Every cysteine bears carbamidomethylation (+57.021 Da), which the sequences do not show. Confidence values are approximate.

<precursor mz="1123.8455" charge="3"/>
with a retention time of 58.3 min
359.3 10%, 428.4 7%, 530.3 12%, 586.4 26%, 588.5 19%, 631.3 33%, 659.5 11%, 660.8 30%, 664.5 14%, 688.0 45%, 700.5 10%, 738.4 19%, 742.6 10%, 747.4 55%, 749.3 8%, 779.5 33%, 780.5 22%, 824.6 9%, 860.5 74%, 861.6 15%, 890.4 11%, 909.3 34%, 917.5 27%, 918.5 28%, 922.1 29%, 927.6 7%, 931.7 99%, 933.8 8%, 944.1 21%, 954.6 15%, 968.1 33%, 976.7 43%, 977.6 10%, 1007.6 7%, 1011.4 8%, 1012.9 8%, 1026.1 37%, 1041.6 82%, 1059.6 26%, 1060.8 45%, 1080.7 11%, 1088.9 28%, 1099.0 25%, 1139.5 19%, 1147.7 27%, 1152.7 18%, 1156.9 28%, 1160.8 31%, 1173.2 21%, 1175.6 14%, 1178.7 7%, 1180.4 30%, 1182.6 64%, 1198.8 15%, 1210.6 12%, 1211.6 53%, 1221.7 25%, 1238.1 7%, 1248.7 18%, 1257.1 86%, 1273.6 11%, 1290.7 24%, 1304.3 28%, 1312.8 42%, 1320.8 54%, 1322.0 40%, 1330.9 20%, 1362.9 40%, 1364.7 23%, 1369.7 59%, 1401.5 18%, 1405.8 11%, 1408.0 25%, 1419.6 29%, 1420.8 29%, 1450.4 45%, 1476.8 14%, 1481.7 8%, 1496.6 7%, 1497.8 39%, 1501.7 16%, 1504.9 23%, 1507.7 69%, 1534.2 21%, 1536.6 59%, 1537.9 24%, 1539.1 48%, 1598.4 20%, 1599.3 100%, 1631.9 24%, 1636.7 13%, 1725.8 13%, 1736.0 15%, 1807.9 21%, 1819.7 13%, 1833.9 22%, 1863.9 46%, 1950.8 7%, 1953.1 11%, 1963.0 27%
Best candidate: VEAQNHTFTFDEPMSVESCTQAICDLALR, very strong, 99%
PTMs: only the fixed ones
Elemental formula: C142H221N39O50S3
Calculated monoisotopic mass: 3368.5112 Da
Matched intensity: 29%
Bonds covered: 15 of 28
Source protein: Proteasome subunit alpha type (ACA1_389440, L8GES1)
Location: 94-122
Protein's organism: Acanthamoeba castellanii
Order taken from the database: V1-Q4, N5-F10, P13-M14, S15-V16, C24-L26, A27-L28
Fragment ions: 359.3: y3, 428.4: b4, 588.5: b10++, 660.8: y11++, 747.4: y6, 824.6: b14++, 860.5: y7, 861.6: y7 isotope, 917.5: b16++, 918.5: y16-H2O++, 931.7: y8, 1011.4: b9-NH3, 1059.6: y9, 1160.8: y10, 1175.6: b10, 1273.6: b11-NH3, 1290.7: b11, 1320.8: y11, 1322.0: y11 isotope, 1405.8: y24-H2O++, 1419.6: b12, 1420.8: b12 isotope, 1536.6: y13, 1598.4: b28++, 1833.9: b16, 1950.8: y17, 1963.0: b17

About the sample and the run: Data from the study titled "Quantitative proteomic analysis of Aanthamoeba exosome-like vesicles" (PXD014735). The sample comes from Acanthamoeba castellanii. The peptides come from proteins digested with trypsin. For these measurements the instrument was LTQ Orbitrap and fragmentation was done by CID. The fragment scans are low resolution (about ±0.5 m/z).